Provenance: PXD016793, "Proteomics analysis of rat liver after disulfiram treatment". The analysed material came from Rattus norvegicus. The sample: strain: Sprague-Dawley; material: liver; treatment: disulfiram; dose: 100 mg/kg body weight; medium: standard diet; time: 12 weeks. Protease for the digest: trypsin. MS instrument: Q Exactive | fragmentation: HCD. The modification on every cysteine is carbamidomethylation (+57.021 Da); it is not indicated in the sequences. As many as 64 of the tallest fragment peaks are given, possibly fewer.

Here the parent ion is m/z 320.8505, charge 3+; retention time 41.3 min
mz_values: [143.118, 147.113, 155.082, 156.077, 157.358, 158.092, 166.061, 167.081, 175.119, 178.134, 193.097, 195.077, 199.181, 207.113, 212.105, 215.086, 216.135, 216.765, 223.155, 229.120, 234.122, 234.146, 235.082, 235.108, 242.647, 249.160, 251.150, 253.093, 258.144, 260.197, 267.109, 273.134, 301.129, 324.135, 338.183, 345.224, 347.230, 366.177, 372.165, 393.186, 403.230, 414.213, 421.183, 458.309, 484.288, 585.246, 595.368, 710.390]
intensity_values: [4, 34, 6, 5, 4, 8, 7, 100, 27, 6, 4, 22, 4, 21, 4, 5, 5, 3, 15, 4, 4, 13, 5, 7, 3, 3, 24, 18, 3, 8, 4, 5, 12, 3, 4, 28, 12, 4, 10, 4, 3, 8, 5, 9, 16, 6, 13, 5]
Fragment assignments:
m/z 175.119: y1 +R
m/z 345.224: y3 +GL
m/z 458.309: y4 +L
m/z 595.368: y5 +H
m/z 710.390: y6 +D
m/z 251.150: b2 +LH
m/z 366.177: b3 +D
m/z 158.092: y1-NH3
m/z 223.155: a2
m/z 338.183: a3
Possible identities:
#1 LHDHLGLR, secure, 99%
Mods: none | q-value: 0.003 | Neutral mass: 959.530 Da | Stretches of unproven order: L1-H2, G6-L7